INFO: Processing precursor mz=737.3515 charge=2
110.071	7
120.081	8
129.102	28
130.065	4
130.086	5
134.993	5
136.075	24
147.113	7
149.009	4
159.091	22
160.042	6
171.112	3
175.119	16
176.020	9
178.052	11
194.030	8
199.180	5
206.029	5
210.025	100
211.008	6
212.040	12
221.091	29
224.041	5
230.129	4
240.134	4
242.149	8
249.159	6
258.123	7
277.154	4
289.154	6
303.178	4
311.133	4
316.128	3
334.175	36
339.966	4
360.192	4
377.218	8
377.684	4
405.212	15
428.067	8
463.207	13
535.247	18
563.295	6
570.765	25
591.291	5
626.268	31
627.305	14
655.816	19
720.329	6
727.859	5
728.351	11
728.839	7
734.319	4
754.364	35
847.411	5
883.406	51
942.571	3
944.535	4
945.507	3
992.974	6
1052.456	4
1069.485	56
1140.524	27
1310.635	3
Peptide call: YGLAWEKYC(+57.02)QR
Match probability: 99%
Modified residues: carbamidomethylation on C9
Calculated monoisotopic mass: 1472.6871 Da
Share of listed intensity explained: 61%
Cleavages seen: 10 of 10
Organism: Mus musculus
Residues the ladder does not order: none
Peaks accounted for: y7 at 1069.485; y6 at 883.406; b3 at 334.175; y5 at 754.364; y4 at 626.268; b2 at 221.091; y8 at 1140.524; y8^2 at 570.765; immonium Y at 136.075; immonium W at 159.091; y10^2 at 655.816; y7^2 at 535.247; y1 at 175.119; b4 at 405.212; y9^2 at 627.305; y3 at 463.207; a4 at 377.218; int. GLA at 242.149; prec-NH3^2 at 728.839; int. AW at 258.123; b6 at 720.329; a5 at 563.295; b5 at 591.291; int. AW-CO at 230.129; y5^2 at 377.684; y7-NH3 at 1052.456; y2 at 303.178; y10 at 1310.635; int. WE at 316.128; int. GL at 171.112

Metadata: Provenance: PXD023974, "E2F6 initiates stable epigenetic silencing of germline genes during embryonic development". Organism(s): Mus musculus. Experimental condition: strain: E14TG2a embryonic stem cells; material: nuclear extract; genotype: control (no tagged E2F6); treatment: anti-HA immunoprecipitation. The spectra were recorded on Q Exactive Plus.